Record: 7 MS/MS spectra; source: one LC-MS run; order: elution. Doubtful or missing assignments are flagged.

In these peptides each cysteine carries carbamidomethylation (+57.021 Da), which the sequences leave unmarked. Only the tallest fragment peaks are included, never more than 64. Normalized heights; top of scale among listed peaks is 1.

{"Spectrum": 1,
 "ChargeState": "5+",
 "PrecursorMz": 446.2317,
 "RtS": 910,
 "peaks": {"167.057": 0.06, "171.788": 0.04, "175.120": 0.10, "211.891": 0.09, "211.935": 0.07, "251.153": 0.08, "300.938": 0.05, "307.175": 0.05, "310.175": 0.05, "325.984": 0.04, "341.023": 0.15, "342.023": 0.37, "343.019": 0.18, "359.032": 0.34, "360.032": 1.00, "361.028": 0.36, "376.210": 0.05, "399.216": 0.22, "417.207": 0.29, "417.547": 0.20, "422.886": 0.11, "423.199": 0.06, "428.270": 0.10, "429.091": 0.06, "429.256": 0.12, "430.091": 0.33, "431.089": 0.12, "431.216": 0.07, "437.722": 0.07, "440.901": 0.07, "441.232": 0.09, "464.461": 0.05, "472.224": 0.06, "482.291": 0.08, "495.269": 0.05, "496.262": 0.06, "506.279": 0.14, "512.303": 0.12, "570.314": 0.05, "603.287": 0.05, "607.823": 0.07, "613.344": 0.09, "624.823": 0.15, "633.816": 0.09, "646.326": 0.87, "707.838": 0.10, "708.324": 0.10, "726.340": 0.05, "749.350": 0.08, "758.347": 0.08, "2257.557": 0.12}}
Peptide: LHTDGAHERPGGDATVTISHR
Estimated confidence: highly likely, 90%
Calculated mass: 2226.0890 Da; Precursor mass error: +14.8 ppm; Share of listed intensity explained: 14%; Bond coverage: 7 of 20; Residues whose order the peaks leave open: L1-H2, T3-A14, S19-H20
Matched peaks: 175.120 is y1 | 399.216 is y3 | 512.303 is y4 | 613.344 is y5 | 307.175 is y5(2+) | 251.153 is b2 | 707.838 is b14(2+) | 472.224 is b14(3+) | 758.347 is b15(2+) | 495.269 is y4-NH3 | 749.350 is b15-H2O(2+)

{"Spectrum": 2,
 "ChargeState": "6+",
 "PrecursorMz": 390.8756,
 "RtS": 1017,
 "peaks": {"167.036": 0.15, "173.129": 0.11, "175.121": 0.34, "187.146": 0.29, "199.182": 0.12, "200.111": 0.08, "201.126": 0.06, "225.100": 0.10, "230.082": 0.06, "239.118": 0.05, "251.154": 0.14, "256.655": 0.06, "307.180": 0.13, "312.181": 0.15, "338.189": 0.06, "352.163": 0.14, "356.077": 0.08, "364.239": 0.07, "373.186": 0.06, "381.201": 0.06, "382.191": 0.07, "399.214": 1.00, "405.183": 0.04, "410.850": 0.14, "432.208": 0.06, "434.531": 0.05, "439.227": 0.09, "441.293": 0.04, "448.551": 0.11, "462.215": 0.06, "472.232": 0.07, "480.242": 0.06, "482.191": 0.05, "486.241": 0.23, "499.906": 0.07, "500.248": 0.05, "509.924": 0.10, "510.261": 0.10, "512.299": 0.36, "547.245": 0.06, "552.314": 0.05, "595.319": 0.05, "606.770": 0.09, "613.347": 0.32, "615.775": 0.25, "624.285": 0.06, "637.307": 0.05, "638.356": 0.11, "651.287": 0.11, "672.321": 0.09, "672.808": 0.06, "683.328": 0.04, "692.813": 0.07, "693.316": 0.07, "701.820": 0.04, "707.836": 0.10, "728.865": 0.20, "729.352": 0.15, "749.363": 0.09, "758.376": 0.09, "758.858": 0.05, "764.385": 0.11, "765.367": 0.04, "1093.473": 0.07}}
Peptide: LLHTDGAHERPGGDATVTISHR
Estimated confidence: highly likely, 90%
Calculated mass: 2339.1731 Da; Precursor mass error: +15.7 ppm; Share of listed intensity explained: 54%; Bond coverage: 8 of 21; Residues whose order the peaks leave open: L1-H3, T4-D14, T16-V17
Matched peaks: 175.121 is y1 | 312.181 is y2 | 399.214 is y3 | 200.111 is y3(2+) | 512.299 is y4 | 256.655 is y4(2+) | 613.347 is y5 | 307.180 is y5(2+) | 364.239 is b3 | 728.865 is b14(2+) | 486.241 is b14(3+) | 764.385 is b15(2+) | 509.924 is b15(3+) | 381.201 is y3-H2O | 382.191 is y3-NH3 | 199.182 is a2 | 173.129 is internal-TV-CO | 201.126 is internal-TV | 225.100 is internal-SH | 230.082 is internal-GGD | 239.118 is internal-HT | 251.154 is internal-LH | 338.189 is internal-ISH | 510.261 is b15(3+) isotope

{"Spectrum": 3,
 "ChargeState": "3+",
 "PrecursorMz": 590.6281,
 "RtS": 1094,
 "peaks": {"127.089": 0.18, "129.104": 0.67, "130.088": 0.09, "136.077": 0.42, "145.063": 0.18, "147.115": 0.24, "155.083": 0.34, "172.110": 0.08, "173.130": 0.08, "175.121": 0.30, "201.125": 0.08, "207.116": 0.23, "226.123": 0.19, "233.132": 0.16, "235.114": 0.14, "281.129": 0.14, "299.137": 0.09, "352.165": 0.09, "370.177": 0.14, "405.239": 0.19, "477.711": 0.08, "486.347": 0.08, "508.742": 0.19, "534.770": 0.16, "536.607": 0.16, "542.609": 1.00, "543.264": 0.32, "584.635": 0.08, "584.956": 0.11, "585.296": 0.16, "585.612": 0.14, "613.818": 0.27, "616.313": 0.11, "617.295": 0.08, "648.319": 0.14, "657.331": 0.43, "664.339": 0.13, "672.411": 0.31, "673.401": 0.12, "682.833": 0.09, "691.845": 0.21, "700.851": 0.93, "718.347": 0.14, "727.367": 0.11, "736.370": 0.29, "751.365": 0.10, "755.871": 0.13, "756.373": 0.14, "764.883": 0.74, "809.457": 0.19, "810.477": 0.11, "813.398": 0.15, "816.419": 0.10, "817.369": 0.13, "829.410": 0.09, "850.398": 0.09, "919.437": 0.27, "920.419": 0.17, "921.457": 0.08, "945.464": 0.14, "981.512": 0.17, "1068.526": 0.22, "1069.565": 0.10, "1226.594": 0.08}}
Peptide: SGPGASSGTSGDHGELVVR
Estimated confidence: almost certain, 99%
Calculated mass: 1768.8340 Da; Precursor mass error: +16.1 ppm; Share of listed intensity explained: 60%; Bond coverage: 13 of 18; Residues whose order the peaks leave open: S1-G2, G11-D12, G14-E15, L16-V18
Matched peaks: 175.121 is y1 | 486.347 is y4 | 672.411 is y6 | 809.457 is y7 | 405.239 is y7(2+) | 981.512 is y9 | 1068.526 is y10 | 534.770 is y10(2+) | 585.296 is y11(2+) | 1226.594 is y12 | 613.818 is y12(2+) | 657.331 is y13(2+) | 700.851 is y14(2+) | 736.370 is y15(2+) | 764.883 is y16(2+) | 813.398 is y17(2+) | 542.609 is y17(3+) | 145.063 is b2 | 299.137 is b4 | 370.177 is b5 | 648.319 is y13-H2O(2+) | 691.845 is y14-H2O(2+) | 727.367 is y15-H2O(2+) | 755.871 is y16-H2O(2+) | 756.373 is y16-NH3(2+) | 281.129 is b4-H2O | 352.165 is b5-H2O | 584.956 is precursor-NH3(3+) | 127.089 is internal-GP-CO | 155.083 is internal-GP | 226.123 is internal-PGA

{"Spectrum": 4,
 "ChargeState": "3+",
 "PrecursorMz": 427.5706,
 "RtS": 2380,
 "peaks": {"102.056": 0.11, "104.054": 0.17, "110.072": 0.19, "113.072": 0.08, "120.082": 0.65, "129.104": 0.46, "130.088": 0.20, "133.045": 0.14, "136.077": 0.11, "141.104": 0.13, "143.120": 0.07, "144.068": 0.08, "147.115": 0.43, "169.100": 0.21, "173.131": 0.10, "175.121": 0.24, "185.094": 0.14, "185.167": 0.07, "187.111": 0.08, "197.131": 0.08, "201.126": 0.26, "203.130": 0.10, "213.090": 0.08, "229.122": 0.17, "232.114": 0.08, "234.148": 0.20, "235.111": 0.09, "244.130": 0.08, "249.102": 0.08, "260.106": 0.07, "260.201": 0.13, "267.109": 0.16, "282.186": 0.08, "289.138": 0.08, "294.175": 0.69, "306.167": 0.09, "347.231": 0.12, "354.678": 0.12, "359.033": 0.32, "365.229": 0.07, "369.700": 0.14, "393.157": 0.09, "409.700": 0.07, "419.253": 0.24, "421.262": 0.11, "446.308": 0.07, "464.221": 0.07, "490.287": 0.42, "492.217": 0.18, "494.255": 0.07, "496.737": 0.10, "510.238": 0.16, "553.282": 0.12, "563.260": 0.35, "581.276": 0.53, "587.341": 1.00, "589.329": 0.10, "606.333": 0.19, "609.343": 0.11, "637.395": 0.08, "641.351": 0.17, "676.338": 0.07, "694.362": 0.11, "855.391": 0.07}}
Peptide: EHGSVALPAIMR
Estimated confidence: almost certain, 99%
Calculated mass: 1279.6707 Da; Precursor mass error: +15.0 ppm; Share of listed intensity explained: 47%; Bond coverage: 8 of 11; Residues whose order the peaks leave open: E1-H2, G3-V5
Matched peaks: 175.121 is y1 | 306.167 is y2 | 419.253 is y3 | 490.287 is y4 | 587.341 is y5 | 294.175 is y5(2+) | 267.109 is b2 | 510.238 is b5 | 581.276 is b6 | 694.362 is b7 | 289.138 is y2-NH3 | 249.102 is b2-H2O | 393.157 is b4-H2O | 563.260 is b6-H2O | 102.056 is a1 | 553.282 is a6 | 141.104 is internal-PA-CO | 169.100 is internal-PA | 187.111 is internal-SV | 282.186 is internal-ALP | 104.054 is immonium M | 110.072 is immonium H

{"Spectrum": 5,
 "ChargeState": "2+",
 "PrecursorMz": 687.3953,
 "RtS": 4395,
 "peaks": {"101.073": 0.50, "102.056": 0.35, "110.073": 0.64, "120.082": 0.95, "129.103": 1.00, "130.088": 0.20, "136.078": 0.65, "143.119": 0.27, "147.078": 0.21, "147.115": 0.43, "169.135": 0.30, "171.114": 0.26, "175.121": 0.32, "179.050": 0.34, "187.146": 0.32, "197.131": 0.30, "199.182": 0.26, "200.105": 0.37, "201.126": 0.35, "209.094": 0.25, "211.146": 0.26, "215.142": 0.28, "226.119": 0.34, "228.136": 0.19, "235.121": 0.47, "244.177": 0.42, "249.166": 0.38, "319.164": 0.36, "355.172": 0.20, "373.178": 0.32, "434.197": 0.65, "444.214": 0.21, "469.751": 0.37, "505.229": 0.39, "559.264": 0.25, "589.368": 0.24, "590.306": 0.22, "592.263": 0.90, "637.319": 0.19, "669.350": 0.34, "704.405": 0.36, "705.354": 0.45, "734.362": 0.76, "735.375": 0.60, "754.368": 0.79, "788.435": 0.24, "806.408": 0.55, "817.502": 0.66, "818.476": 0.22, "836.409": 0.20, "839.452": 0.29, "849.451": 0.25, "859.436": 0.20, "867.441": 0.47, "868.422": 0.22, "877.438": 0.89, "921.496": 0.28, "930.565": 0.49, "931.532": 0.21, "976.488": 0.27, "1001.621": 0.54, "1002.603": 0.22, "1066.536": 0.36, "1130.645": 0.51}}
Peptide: DKEAILDIITSR
Estimated confidence: highly likely, 90%
Calculated mass: 1372.7562 Da; Precursor mass error: +14.4 ppm; Share of listed intensity explained: 18%; Bond coverage: 7 of 11; Residues whose order the peaks leave open: D1-K2, I8-S11
Matched peaks: 175.121 is y1 | 589.368 is y5 | 704.405 is y6 | 817.502 is y7 | 930.565 is y8 | 1001.621 is y9 | 1130.645 is y10 | 373.178 is b3 | 444.214 is b4 | 226.119 is b2-H2O | 355.172 is b3-H2O | 102.056 is immonium E

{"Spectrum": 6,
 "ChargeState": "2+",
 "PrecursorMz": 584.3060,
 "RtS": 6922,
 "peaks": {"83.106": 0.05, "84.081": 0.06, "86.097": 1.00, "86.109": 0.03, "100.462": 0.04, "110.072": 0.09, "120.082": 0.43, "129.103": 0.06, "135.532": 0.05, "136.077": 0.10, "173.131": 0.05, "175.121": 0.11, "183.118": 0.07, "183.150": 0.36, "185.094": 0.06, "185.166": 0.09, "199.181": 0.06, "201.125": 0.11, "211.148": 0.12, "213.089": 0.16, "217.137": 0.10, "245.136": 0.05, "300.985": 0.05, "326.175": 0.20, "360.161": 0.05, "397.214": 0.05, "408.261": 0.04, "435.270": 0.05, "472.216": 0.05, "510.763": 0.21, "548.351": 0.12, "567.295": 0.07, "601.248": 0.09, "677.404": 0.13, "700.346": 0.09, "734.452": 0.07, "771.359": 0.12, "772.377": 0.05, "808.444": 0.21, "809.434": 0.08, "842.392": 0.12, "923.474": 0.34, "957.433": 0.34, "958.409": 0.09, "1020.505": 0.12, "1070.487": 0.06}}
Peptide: FPDMEIFLR
Estimated confidence: almost certain, 99%
Calculated mass: 1166.5794 Da; Precursor mass error: +15.4 ppm; Share of listed intensity explained: 51%; Bond coverage: 7 of 8; Residues whose order the peaks leave open: F7-L8
Matched peaks: 175.121 is y1 | 435.270 is y3 | 548.351 is y4 | 677.404 is y5 | 808.444 is y6 | 923.474 is y7 | 1020.505 is y8 | 510.763 is y8(2+) | 360.161 is b3 | 217.137 is a2 | 185.094 is internal-PD-CO | 213.089 is internal-PD | 86.097 is immonium L/I | 120.082 is immonium F

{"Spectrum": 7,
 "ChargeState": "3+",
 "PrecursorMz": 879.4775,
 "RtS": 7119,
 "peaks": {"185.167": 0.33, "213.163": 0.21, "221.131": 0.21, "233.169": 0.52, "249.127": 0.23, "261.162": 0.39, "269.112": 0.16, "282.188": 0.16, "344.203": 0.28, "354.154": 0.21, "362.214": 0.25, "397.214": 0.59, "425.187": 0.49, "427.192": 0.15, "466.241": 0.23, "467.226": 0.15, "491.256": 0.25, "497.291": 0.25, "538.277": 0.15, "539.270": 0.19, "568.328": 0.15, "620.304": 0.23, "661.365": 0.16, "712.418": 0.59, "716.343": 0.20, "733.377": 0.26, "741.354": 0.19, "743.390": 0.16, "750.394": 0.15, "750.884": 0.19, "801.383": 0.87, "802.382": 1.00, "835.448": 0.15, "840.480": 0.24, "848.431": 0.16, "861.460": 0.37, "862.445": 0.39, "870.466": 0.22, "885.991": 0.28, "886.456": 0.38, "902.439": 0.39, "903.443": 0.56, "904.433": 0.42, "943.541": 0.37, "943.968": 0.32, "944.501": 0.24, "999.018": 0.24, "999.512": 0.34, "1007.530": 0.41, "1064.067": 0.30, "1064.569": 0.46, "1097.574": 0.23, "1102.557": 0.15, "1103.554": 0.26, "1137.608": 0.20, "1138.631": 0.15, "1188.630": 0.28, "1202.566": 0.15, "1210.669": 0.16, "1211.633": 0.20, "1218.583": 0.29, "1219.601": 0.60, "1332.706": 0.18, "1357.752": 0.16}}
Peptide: FLTFLQDGEVQFLQEKPAQQLR at M+1
Estimated confidence: about even, 55%
Also possible: another sequence or form, about even, 45%
Matched peaks: 712.418 is y6 | 1210.669 is y10 | 1357.752 is y11 | 885.991 is y15(2+) | 1007.530 is y17(2+) | 1064.067 is y18(2+) | 1137.608 is y19(2+) | 261.162 is b2 | 362.214 is b3 | 999.018 is y17-NH3(2+) | 344.203 is b3-H2O | 491.256 is b4-H2O | 848.431 is b7-NH3 | 233.169 is a2 | 999.512 is y17-NH3(2+) isotope | 1064.569 is y18(2+) isotope

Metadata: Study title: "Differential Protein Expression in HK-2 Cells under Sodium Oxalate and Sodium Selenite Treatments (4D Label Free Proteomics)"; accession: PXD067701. The sample was obtained from Homo sapiens. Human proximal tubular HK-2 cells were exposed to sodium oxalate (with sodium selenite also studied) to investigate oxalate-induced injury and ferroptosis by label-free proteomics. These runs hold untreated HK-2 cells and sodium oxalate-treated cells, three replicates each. Experimental condition: strain: HK-2; material: cells; treatment: sodium oxalate. The proteins had been digested by trypsin. Which instrument and fragmentation? Q Exactive and HCD.